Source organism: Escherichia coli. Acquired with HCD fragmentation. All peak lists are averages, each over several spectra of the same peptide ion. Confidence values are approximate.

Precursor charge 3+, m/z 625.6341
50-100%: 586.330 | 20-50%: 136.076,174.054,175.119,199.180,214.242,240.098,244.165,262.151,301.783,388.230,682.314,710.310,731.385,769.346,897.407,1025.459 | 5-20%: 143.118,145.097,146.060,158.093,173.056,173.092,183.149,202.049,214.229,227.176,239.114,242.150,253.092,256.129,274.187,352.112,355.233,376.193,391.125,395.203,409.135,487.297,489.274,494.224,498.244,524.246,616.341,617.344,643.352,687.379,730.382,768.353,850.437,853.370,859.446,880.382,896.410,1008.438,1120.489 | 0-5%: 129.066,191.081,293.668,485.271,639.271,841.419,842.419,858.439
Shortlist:
1. ATTLDHEQEYTPINSR [0.99]
Mods: none | Intensity explained: 36% | Protein match: Inner membrane metabolite transport protein YhjE (yhjE, P37643) | Organism: Escherichia coli | Order not fixed by the main ion series: A1-T2, T3-E7
Interpreted peaks:
- 136.076: imm Y
- 145.097: a2
- 158.093: y1-NH3
- 173.092: b2
- 175.119: y1
- 256.129: b3-H2O
- 262.151: y2
- 293.668: y5++
- 376.193: y3
- 489.274: y4
- 586.330: y5
- 687.379: y6
- 768.353: b7
- 850.437: y7
- 896.410: b8
- 1025.459: b9